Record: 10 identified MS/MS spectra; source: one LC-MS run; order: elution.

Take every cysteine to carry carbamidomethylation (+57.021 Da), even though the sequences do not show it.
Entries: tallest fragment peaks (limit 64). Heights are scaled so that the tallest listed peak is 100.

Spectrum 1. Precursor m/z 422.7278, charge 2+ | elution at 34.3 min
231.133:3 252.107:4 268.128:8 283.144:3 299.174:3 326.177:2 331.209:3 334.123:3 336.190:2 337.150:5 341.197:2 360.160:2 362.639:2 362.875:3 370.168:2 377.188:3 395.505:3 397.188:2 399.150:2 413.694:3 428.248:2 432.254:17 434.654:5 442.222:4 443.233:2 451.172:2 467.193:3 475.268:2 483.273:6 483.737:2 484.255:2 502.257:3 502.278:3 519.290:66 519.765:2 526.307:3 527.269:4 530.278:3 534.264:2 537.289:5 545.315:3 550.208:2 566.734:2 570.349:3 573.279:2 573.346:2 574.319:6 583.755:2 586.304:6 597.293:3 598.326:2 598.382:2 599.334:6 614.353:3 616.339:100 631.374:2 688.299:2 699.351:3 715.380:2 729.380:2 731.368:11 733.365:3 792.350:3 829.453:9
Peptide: IDPSTGVR
Reliability: 98%
Monoisotopic mass: 843.4450 Da
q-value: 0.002
Interpreted peaks:
231.133 3 n/a
252.107 4 n/a
268.128 8 n/a
283.144 3 n/a
299.174 3 n/a
326.177 2 b3
331.209 3 y3
334.123 3 n/a
336.190 2 n/a
337.150 5 n/a
341.197 2 n/a
360.160 2 n/a
362.639 2 n/a
362.875 3 n/a
370.168 2 n/a
377.188 3 n/a
395.505 3 n/a
397.188 2 n/a
399.150 2 n/a
413.694 3 n/a
428.248 2 n/a
432.254 17 y4
434.654 5 n/a
442.222 4 n/a
443.233 2 n/a
451.172 2 n/a
467.193 3 n/a
475.268 2 n/a
483.273 6 n/a
483.737 2 n/a
484.255 2 n/a
502.257 3 y5-NH3
502.278 3 n/a
519.290 66 y5
519.765 2 n/a
526.307 3 n/a
527.269 4 n/a
530.278 3 n/a
534.264 2 n/a
537.289 5 n/a
545.315 3 n/a
550.208 2 n/a
566.734 2 n/a
570.349 3 n/a
573.279 2 n/a
573.346 2 n/a
574.319 6 n/a
583.755 2 n/a
586.304 6 n/a
597.293 3 n/a
598.326 2 y6-H2O
598.382 2 n/a
599.334 6 n/a
614.353 3 n/a
616.339 100 y6
631.374 2 n/a
688.299 2 n/a
699.351 3 n/a
715.380 2 n/a
729.380 2 n/a
731.368 11 y7
733.365 3 n/a
792.350 3 n/a
829.453 9 n/a

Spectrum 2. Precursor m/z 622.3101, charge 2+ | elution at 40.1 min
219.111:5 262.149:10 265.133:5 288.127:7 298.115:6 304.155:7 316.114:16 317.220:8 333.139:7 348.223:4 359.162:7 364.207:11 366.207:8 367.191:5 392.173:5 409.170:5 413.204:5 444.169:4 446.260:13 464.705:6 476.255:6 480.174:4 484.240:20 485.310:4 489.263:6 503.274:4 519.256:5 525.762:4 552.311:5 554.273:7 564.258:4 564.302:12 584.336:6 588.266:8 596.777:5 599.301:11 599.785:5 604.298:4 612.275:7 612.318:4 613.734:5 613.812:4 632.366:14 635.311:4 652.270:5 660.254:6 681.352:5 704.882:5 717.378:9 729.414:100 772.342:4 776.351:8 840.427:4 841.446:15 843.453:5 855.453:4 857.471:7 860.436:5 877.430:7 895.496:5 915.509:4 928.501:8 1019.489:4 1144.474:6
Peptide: ADEAQPSVEAVK
Reliability: 99%
Monoisotopic mass: 1242.6092 Da
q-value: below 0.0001
Interpreted peaks:
219.111 5 n/a
262.149 10 n/a
265.133 5 n/a
288.127 7 n/a
298.115 6 n/a
304.155 7 n/a
316.114 16 b3
317.220 8 y3
333.139 7 n/a
348.223 4 n/a
359.162 7 n/a
364.207 11 n/a
366.207 8 n/a
367.191 5 n/a
392.173 5 n/a
409.170 5 n/a
413.204 5 PSVE internal
444.169 4 DEAQ internal
446.260 13 y4
464.705 6 n/a
476.255 6 n/a
480.174 4 n/a
484.240 20 PSVEA internal
485.310 4 n/a
489.263 6 n/a
503.274 4 n/a
519.256 5 n/a
525.762 4 n/a
552.311 5 n/a
554.273 7 n/a
564.258 4 n/a
564.302 12 n/a
584.336 6 n/a
588.266 8 n/a
596.777 5 n/a
599.301 11 n/a
599.785 5 n/a
604.298 4 n/a
612.275 7 n/a
612.318 4 n/a
613.734 5 n/a
613.812 4 n/a
632.366 14 y6
635.311 4 n/a
652.270 5 n/a
660.254 6 n/a
681.352 5 n/a
704.882 5 n/a
717.378 9 n/a
729.414 100 y7
772.342 4 n/a
776.351 8 n/a
840.427 4 n/a
841.446 15 n/a
843.453 5 n/a
855.453 4 n/a
857.471 7 y8
860.436 5 n/a
877.430 7 n/a
895.496 5 n/a
915.509 4 n/a
928.501 8 y9
1019.489 4 n/a
1144.474 6 n/a

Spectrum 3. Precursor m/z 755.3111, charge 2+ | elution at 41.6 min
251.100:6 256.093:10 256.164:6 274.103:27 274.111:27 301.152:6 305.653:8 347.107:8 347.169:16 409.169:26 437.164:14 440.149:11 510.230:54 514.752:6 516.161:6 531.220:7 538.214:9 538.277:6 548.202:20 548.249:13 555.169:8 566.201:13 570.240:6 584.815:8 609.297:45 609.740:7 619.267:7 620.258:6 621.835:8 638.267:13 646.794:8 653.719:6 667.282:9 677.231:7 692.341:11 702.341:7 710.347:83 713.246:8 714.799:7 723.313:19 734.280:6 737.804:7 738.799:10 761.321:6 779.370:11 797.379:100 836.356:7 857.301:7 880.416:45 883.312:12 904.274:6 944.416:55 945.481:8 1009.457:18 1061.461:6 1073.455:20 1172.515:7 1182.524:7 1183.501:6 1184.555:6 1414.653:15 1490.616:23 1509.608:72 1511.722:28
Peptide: TGDYEM[Oxidation]STVYGDR
Reliability: 99%
Monoisotopic mass: 1508.6089 Da
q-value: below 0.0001
Interpreted peaks:
251.100 6 n/a
256.093 10 b3-H2O
256.164 6 n/a
274.103 27 b3
274.111 27 n/a
301.152 6 n/a
305.653 8 n/a
347.107 8 n/a
347.169 16 y3
409.169 26 a4
437.164 14 b4
440.149 11 YEM[Oxidation] internal
510.230 54 y4
514.752 6 n/a
516.161 6 n/a
531.220 7 n/a
538.214 9 n/a
538.277 6 n/a
548.202 20 b5-H2O
548.249 13 n/a
555.169 8 n/a
566.201 13 n/a
570.240 6 n/a
584.815 8 n/a
609.297 45 y5
609.740 7 n/a
619.267 7 n/a
620.258 6 n/a
621.835 8 n/a
638.267 13 n/a
646.794 8 n/a
653.719 6 n/a
667.282 9 n/a
677.231 7 n/a
692.341 11 y6-H2O
702.341 7 n/a
710.347 83 y6
713.246 8 b6
714.799 7 n/a
723.313 19 p-CH4SO(2+)
734.280 6 n/a
737.804 7 n/a
738.799 10 n/a
761.321 6 n/a
779.370 11 y7-H2O
797.379 100 y7
836.356 7 n/a
857.301 7 n/a
880.416 45 y8-CH4SO
883.312 12 b8-H2O
904.274 6 n/a
944.416 55 y8
945.481 8 n/a
1009.457 18 y9-CH4SO
1061.461 6 n/a
1073.455 20 y9
1172.515 7 y10-CH4SO
1182.524 7 n/a
1183.501 6 n/a
1184.555 6 n/a
1414.653 15 n/a
1490.616 23 n/a
1509.608 72 p
1511.722 28 n/a

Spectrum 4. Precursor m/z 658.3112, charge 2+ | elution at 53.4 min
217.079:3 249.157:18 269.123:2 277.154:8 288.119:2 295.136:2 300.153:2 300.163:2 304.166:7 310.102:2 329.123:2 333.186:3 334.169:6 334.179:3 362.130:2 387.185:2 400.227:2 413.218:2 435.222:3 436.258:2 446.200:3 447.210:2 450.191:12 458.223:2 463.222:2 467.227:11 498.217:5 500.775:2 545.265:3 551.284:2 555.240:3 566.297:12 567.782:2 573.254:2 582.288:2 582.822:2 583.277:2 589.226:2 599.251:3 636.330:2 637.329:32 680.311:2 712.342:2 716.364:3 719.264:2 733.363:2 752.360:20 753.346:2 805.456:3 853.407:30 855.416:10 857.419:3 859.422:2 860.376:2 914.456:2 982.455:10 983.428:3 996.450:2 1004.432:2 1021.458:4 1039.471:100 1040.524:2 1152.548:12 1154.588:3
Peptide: YLGETDAVYER
Reliability: 99%
Monoisotopic mass: 1314.6092 Da
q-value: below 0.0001
Interpreted peaks:
217.079 3 n/a
249.157 18 a2
269.123 2 n/a
277.154 8 b2
288.119 2 GET internal
295.136 2 n/a
300.153 2 n/a
300.163 2 n/a
304.166 7 y2
310.102 2 n/a
329.123 2 n/a
333.186 3 n/a
334.169 6 n/a
334.179 3 b3
362.130 2 n/a
387.185 2 n/a
400.227 2 n/a
413.218 2 n/a
435.222 3 a4
436.258 2 n/a
446.200 3 n/a
447.210 2 n/a
450.191 12 y3-NH3
458.223 2 n/a
463.222 2 b4
467.227 11 y3
498.217 5 n/a
500.775 2 n/a
545.265 3 n/a
551.284 2 n/a
555.240 3 n/a
566.297 12 y4
567.782 2 y10-H2O(2+)
573.254 2 n/a
582.288 2 n/a
582.822 2 n/a
583.277 2 n/a
589.226 2 n/a
599.251 3 n/a
636.330 2 n/a
637.329 32 y5
680.311 2 n/a
712.342 2 n/a
716.364 3 n/a
719.264 2 n/a
733.363 2 n/a
752.360 20 y6
753.346 2 n/a
805.456 3 n/a
853.407 30 y7
855.416 10 n/a
857.419 3 n/a
859.422 2 n/a
860.376 2 n/a
914.456 2 n/a
982.455 10 y8
983.428 3 n/a
996.450 2 n/a
1004.432 2 n/a
1021.458 4 y9-H2O
1039.471 100 y9
1040.524 2 n/a
1152.548 12 y10
1154.588 3 n/a

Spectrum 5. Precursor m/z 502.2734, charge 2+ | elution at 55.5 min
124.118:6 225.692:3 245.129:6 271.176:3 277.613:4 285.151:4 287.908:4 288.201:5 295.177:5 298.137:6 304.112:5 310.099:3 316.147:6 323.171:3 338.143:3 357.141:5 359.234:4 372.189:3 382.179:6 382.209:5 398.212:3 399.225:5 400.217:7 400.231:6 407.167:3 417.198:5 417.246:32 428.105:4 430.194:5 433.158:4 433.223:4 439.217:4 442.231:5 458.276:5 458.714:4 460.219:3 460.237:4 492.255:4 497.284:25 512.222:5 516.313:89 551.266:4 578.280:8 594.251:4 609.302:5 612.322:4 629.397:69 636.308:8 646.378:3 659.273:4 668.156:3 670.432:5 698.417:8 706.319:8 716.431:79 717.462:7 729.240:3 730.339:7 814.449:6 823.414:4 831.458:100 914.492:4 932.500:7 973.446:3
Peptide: ATDSLVELR
Reliability: 99%
Monoisotopic mass: 1002.5346 Da
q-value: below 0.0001
Interpreted peaks:
124.118 6 n/a
225.692 3 n/a
245.129 6 n/a
271.176 3 y2-NH3
277.613 4 n/a
285.151 4 n/a
287.908 4 n/a
288.201 5 y2
295.177 5 n/a
298.137 6 DSL-H2O internal
304.112 5 TDS internal
310.099 3 n/a
316.147 6 DSL internal
323.171 3 n/a
338.143 3 n/a
357.141 5 b4-H2O
359.234 4 n/a
372.189 3 n/a
382.179 6 n/a
382.209 5 n/a
398.212 3 n/a
399.225 5 n/a
400.217 7 y3-NH3
400.231 6 n/a
407.167 3 n/a
417.198 5 TDSL internal
417.246 32 y3
428.105 4 n/a
430.194 5 n/a
433.158 4 n/a
433.223 4 n/a
439.217 4 n/a
442.231 5 n/a
458.276 5 n/a
458.714 4 n/a
460.219 3 n/a
460.237 4 n/a
492.255 4 n/a
497.284 25 n/a
512.222 5 n/a
516.313 89 y4
551.266 4 n/a
578.280 8 n/a
594.251 4 n/a
609.302 5 n/a
612.322 4 n/a
629.397 69 y5
636.308 8 n/a
646.378 3 n/a
659.273 4 n/a
668.156 3 n/a
670.432 5 n/a
698.417 8 y6-H2O
706.319 8 n/a
716.431 79 y6
717.462 7 n/a
729.240 3 n/a
730.339 7 n/a
814.449 6 n/a
823.414 4 n/a
831.458 100 y7
914.492 4 y8-H2O
932.500 7 y8
973.446 3 n/a

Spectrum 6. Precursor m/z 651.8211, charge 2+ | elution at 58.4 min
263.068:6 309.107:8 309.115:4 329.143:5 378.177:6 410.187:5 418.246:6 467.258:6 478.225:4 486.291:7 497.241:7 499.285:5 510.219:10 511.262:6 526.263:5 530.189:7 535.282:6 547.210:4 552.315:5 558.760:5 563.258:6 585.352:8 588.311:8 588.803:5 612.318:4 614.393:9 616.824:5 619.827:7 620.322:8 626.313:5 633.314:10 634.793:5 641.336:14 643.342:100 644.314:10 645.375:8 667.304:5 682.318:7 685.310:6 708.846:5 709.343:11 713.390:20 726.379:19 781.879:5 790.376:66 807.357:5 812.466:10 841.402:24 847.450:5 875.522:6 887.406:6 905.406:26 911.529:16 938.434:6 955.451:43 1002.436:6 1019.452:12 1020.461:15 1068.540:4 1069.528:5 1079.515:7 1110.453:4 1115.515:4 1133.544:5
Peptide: GIINDM[Oxidation]PELER
Reliability: 90%
Monoisotopic mass: 1301.6286 Da
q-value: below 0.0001
Interpreted peaks:
263.068 6 n/a
309.107 8 n/a
309.115 4 n/a
329.143 5 n/a
378.177 6 n/a
410.187 5 n/a
418.246 6 n/a
467.258 6 n/a
478.225 4 n/a
486.291 7 n/a
497.241 7 n/a
499.285 5 n/a
510.219 10 n/a
511.262 6 n/a
526.263 5 n/a
530.189 7 n/a
535.282 6 n/a
547.210 4 n/a
552.315 5 n/a
558.760 5 n/a
563.258 6 n/a
585.352 8 n/a
588.311 8 n/a
588.803 5 n/a
612.318 4 n/a
614.393 9 n/a
616.824 5 n/a
619.827 7 p-CH4SO(2+)
620.322 8 n/a
626.313 5 y5-NH3
633.314 10 n/a
634.793 5 n/a
641.336 14 n/a
643.342 100 y5
644.314 10 n/a
645.375 8 n/a
667.304 5 n/a
682.318 7 n/a
685.310 6 n/a
708.846 5 n/a
709.343 11 n/a
713.390 20 n/a
726.379 19 y6-CH4SO
781.879 5 n/a
790.376 66 y6
807.357 5 n/a
812.466 10 n/a
841.402 24 y7-CH4SO
847.450 5 n/a
875.522 6 n/a
887.406 6 n/a
905.406 26 y7
911.529 16 n/a
938.434 6 n/a
955.451 43 y8-CH4SO
1002.436 6 n/a
1019.452 12 y8
1020.461 15 y8 iso1
1068.540 4 y9-CH4SO
1069.528 5 n/a
1079.515 7 n/a
1110.453 4 n/a
1115.515 4 y9-NH3
1133.544 5 n/a

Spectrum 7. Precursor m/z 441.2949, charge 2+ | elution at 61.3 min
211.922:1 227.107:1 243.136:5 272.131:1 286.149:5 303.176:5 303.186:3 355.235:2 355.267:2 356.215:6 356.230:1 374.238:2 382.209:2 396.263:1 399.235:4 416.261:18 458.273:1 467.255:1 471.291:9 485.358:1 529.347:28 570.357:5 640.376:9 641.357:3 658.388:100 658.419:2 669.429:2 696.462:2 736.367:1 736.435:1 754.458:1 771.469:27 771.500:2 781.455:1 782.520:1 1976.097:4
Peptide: VLVVPNIK
Reliability: 90%
Monoisotopic mass: 880.5746 Da
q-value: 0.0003
Interpreted peaks:
211.922 1 n/a
227.107 1 n/a
243.136 5 n/a
272.131 1 n/a
286.149 5 n/a
303.176 5 n/a
303.186 3 n/a
355.235 2 n/a
355.267 2 n/a
356.215 6 n/a
356.230 1 y3-H2O
374.238 2 y3
382.209 2 n/a
396.263 1 n/a
399.235 4 n/a
416.261 18 n/a
458.273 1 n/a
467.255 1 n/a
471.291 9 y4
485.358 1 n/a
529.347 28 n/a
570.357 5 y5
640.376 9 n/a
641.357 3 n/a
658.388 100 n/a
658.419 2 n/a
669.429 2 y6
696.462 2 n/a
736.367 1 n/a
736.435 1 n/a
754.458 1 n/a
771.469 27 n/a
771.500 2 n/a
781.455 1 n/a
782.520 1 y7
1976.097 4 n/a

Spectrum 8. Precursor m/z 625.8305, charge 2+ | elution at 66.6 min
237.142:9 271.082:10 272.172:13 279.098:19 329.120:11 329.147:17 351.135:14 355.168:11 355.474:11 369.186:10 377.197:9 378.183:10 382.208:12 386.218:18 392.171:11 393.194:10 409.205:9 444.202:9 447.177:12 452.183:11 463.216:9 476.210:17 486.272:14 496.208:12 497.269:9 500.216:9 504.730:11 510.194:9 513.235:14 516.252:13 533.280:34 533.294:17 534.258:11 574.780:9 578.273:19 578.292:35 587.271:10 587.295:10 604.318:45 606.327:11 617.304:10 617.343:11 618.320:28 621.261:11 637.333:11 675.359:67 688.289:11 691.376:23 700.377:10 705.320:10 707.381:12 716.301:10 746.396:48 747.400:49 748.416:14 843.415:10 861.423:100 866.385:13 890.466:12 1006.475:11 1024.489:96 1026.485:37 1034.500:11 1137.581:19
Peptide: ILYDAAAFGGPR
Reliability: 99%
Monoisotopic mass: 1249.6455 Da
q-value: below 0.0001
Interpreted peaks:
237.142 9 n/a
271.082 10 n/a
272.172 13 y2
279.098 19 YD internal
329.120 11 n/a
329.147 17 DAAA internal
351.135 14 n/a
355.168 11 n/a
355.474 11 n/a
369.186 10 y4-NH3
377.197 9 n/a
378.183 10 n/a
382.208 12 n/a
386.218 18 y4
392.171 11 n/a
393.194 10 n/a
409.205 9 n/a
444.202 9 n/a
447.177 12 n/a
452.183 11 n/a
463.216 9 LYDA internal
476.210 17 n/a
486.272 14 n/a
496.208 12 n/a
497.269 9 n/a
500.216 9 n/a
504.730 11 n/a
510.194 9 n/a
513.235 14 n/a
516.252 13 y5-NH3
533.280 34 y5
533.294 17 n/a
534.258 11 n/a
574.780 9 n/a
578.273 19 n/a
578.292 35 n/a
587.271 10 n/a
587.295 10 y6-NH3
604.318 45 y6
606.327 11 n/a
617.304 10 n/a
617.343 11 n/a
618.320 28 n/a
621.261 11 n/a
637.333 11 n/a
675.359 67 y7
688.289 11 n/a
691.376 23 n/a
700.377 10 b7-H2O
705.320 10 n/a
707.381 12 n/a
716.301 10 n/a
746.396 48 y8
747.400 49 n/a
748.416 14 n/a
843.415 10 y9-H2O
861.423 100 y9
866.385 13 n/a
890.466 12 n/a
1006.475 11 y10-H2O
1024.489 96 y10
1026.485 37 n/a
1034.500 11 n/a
1137.581 19 y11

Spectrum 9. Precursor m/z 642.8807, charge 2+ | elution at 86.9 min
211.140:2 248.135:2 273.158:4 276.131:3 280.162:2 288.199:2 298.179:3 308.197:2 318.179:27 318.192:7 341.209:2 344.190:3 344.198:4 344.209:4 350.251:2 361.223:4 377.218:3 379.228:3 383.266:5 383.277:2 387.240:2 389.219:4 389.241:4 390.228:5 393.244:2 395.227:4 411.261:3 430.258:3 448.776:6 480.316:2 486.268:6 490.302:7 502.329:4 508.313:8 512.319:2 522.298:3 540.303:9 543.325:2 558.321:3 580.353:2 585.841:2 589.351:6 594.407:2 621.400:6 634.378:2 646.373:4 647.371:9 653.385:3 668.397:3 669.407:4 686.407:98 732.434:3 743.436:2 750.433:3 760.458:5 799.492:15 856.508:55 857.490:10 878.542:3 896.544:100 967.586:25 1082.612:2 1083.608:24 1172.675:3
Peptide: LGFAPLPSIIEK
Reliability: 99%
Monoisotopic mass: 1283.7489 Da
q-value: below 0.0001
Interpreted peaks:
211.140 2 n/a
248.135 2 n/a
273.158 4 n/a
276.131 3 n/a
280.162 2 n/a
288.199 2 n/a
298.179 3 n/a
308.197 2 PLP internal
318.179 27 b3
318.192 7 n/a
341.209 2 n/a
344.190 3 n/a
344.198 4 n/a
344.209 4 n/a
350.251 2 n/a
361.223 4 a4
377.218 3 n/a
379.228 3 n/a
383.266 5 n/a
383.277 2 n/a
387.240 2 n/a
389.219 4 b4
389.241 4 y3
390.228 5 n/a
393.244 2 n/a
395.227 4 PLPS internal
411.261 3 LPSI internal
430.258 3 n/a
448.776 6 y8(2+)
480.316 2 n/a
486.268 6 b5
490.302 7 n/a
502.329 4 y4
508.313 8 PLPSI internal
512.319 2 n/a
522.298 3 n/a
540.303 9 PSIIE internal
543.325 2 n/a
558.321 3 n/a
580.353 2 n/a
585.841 2 n/a
589.351 6 y5
594.407 2 n/a
621.400 6 PLPSII internal
634.378 2 p-NH3(2+)
646.373 4 n/a
647.371 9 n/a
653.385 3 n/a
668.397 3 y6-H2O
669.407 4 n/a
686.407 98 y6
732.434 3 n/a
743.436 2 n/a
750.433 3 n/a
760.458 5 n/a
799.492 15 y7
856.508 55 n/a
857.490 10 n/a
878.542 3 y8-H2O
896.544 100 y8
967.586 25 y9
1082.612 2 n/a
1083.608 24 n/a
1172.675 3 n/a

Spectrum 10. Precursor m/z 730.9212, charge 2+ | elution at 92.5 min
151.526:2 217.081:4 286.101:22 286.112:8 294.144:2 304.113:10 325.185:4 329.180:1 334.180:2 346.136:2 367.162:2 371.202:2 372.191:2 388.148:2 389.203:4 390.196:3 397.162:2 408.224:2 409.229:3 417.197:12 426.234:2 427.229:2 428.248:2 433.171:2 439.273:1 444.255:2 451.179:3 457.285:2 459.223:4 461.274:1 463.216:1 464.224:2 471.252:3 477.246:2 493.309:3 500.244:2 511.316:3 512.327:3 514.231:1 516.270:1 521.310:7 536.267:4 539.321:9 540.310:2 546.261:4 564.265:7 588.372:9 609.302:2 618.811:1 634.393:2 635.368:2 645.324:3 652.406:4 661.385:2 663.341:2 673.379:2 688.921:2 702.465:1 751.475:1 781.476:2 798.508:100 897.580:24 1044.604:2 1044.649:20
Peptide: SSEIFVPINTLLK
Reliability: 90%
Monoisotopic mass: 1459.8286 Da
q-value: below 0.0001
Interpreted peaks:
151.526 2 n/a
217.081 4 SE internal
286.101 22 b3-H2O
286.112 8 n/a
294.144 2 n/a
304.113 10 b3
325.185 4 PIN internal
329.180 1 INT internal
334.180 2 n/a
346.136 2 n/a
367.162 2 n/a
371.202 2 n/a
372.191 2 n/a
388.148 2 n/a
389.203 4 a4
390.196 3 n/a
397.162 2 n/a
408.224 2 n/a
409.229 3 n/a
417.197 12 b4
426.234 2 PINT internal
427.229 2 n/a
428.248 2 n/a
433.171 2 n/a
439.273 1 n/a
444.255 2 n/a
451.179 3 n/a
457.285 2 n/a
459.223 4 n/a
461.274 1 n/a
463.216 1 n/a
464.224 2 n/a
471.252 3 n/a
477.246 2 n/a
493.309 3 n/a
500.244 2 n/a
511.316 3 n/a
512.327 3 n/a
514.231 1 n/a
516.270 1 n/a
521.310 7 n/a
536.267 4 n/a
539.321 9 PINTL internal
540.310 2 n/a
546.261 4 b5-H2O
564.265 7 b5
588.372 9 y5
609.302 2 n/a
618.811 1 n/a
634.393 2 n/a
635.368 2 y11-NH3(2+)
645.324 3 b6-H2O
652.406 4 PINTLL internal
661.385 2 n/a
663.341 2 b6
673.379 2 n/a
688.921 2 n/a
702.465 1 n/a
751.475 1 n/a
781.476 2 y7-NH3
798.508 100 y7
897.580 24 y8
1044.604 2 n/a
1044.649 20 y9

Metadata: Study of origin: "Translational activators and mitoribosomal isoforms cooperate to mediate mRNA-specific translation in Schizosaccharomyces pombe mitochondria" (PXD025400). Taxonomy: Schizosaccharomyces pombe 927. Recorded for this sample: material: mitochondria; extract: anti-cMyc immunoprecipitate. The digestion used trypsin. Spectra from timsTOF Pro.